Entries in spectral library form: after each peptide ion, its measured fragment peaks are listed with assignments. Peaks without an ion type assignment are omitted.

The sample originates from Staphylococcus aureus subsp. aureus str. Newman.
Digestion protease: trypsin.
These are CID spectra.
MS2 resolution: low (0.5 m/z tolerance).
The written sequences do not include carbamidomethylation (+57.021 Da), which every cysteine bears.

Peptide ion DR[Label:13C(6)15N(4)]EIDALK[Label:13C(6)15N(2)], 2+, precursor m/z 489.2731
155.13 94 y1
339.33 434 y3
431.73 999 y7++
454.32 72 y4
480.04 792 parent-H2O++
524.43 107 b4
567.48 82 y5
639.38 758 b5
710.41 278 b6
795.55 61 a7
823.52 662 b7
Reliability: almost certain, 99%

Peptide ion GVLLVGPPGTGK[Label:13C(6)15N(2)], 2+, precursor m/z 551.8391
270.06 125 b3
355.28 61 a4
383.27 236 b4
454.34 100 a5
473.87 115 y10++
482.31 618 b5
483.47 34 b5 iso1
523.33 37 y11++
539.40 460 b6
540.37 33 b6 iso1
542.53 684 parent-H2O++
564.38 450 y6
621.40 999 y7
720.50 430 y8
833.58 103 y9
Reliability: almost certain, 99%

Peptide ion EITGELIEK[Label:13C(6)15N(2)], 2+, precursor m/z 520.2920
215.17 102 a2
243.14 44 b2
266.14 63 y2-H2O
284.17 194 y2
326.20 261 b3-H2O
383.26 76 b4-H2O
397.25 123 y3
399.21 999 y7++
492.43 70 y4-H2O
510.42 850 y4
625.46 248 b6-H2O
639.44 121 y5
643.47 50 b6
696.45 551 y6
738.35 275 b7-H2O
797.52 455 y7
867.55 92 b8-H2O
Reliability: almost certain, 99%